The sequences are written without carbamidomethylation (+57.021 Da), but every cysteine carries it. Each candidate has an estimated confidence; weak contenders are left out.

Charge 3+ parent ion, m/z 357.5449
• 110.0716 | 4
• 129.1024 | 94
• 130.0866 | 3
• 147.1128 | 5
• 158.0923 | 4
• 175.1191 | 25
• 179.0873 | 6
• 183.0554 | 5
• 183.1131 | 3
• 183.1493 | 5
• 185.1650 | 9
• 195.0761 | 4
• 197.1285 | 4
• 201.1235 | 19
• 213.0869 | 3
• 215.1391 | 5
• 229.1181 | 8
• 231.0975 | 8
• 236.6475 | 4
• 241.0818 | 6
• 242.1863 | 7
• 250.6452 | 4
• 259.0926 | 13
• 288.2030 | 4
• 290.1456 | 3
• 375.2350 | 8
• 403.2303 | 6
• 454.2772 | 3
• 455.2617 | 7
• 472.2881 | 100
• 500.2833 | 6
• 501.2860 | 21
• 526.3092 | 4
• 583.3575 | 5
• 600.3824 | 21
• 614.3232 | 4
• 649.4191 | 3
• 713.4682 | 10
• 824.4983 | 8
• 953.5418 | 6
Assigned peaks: 472.29 y_4, 175.12 y_1, 600.38 y_5, 201.12 a_2, 259.09 int EE, 713.47 y_6, 824.50 y_7-H2O, 231.10 int EE-CO, 375.24 y_3, 229.12 b_2, 455.26 y_4-NH3, 242.19 int LK, 953.54 y_8-H2O, 241.08 int EE-H2O, 583.36 y_5-NH3, 288.20 y_2, 236.65 y_4++, 158.09 y_1-NH3, 454.28 y_4-H2O
Potential peptides:
* VEELKPSLR: very high, 99%
Modified residues: none | Calculated mass: 1069.6132 Da | Cleavages seen: 7 of 8 | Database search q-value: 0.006

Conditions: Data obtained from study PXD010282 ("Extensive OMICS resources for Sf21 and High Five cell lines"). The study's record names Spodoptera frugiperda and Trichoplusia ni. Experimental condition: strain: Sf21; material: cells; extract: tryptic peptides, high pH reversed-phase prefractionated; method: MaxQuant Andromeda peak list, HCD FTMS. The enzyme used for digestion was trypsin. Processing: isotope clusters collapsed and converted to charge 1; other peaks left as measured.